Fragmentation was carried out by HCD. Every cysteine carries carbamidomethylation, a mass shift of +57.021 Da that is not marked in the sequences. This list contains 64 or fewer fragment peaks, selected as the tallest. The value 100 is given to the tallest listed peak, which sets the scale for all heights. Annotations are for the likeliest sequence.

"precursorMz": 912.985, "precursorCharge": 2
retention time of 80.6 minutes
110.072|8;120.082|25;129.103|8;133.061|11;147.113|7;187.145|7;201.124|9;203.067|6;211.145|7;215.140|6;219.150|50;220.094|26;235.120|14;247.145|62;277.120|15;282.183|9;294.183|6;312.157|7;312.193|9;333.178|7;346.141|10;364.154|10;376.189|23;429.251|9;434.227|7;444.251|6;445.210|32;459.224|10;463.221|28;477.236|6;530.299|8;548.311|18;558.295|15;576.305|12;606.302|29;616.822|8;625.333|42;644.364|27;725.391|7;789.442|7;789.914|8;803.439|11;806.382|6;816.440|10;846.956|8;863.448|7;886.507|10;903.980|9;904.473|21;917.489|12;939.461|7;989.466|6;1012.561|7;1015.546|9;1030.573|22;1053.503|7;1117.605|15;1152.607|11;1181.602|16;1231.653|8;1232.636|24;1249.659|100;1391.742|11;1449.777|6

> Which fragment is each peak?
imm H 110.072; imm F 120.082; y1 133.061; int LT-CO 187.145; int SL 201.124; y2-NH3 203.067; int LP 211.145; int LT 215.140; a2 219.150; y2 220.094; int PH 235.120; b2 247.145; int FQ(deam) 277.120; int PLT-H2O 294.183; int PLT 312.193; y3 333.178; int FQ(deam)S-H2O 346.141; int FQ(deam)S 364.154; b3 376.189; y4 434.227; b4-H2O 445.210; b4 463.221; int FQ(deam)SL 477.236; a5 548.311; b5-H2O 558.295; b5 576.305; int PHENK 606.302; y11-NH3^2+ 616.822; y11^2+ 625.333; y6 644.364; y13^2+ 725.391; y14^2+ 789.914; b14^2+ 803.439; b15^2+ 846.956; y15^2+ 863.448; y8 886.507; parent-H2O^2+ 903.980; parent-NH3^2+ 904.473; b8 939.461; y9 1015.546; b9 1053.503; y10 1152.607; b10 1181.602; y11-H2O 1231.653; y11-NH3 1232.636; y11 1249.659; b12 1391.742; y13 1449.777

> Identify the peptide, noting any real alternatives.
VFQ(deam)SLPHENKPLTLSN [0.99]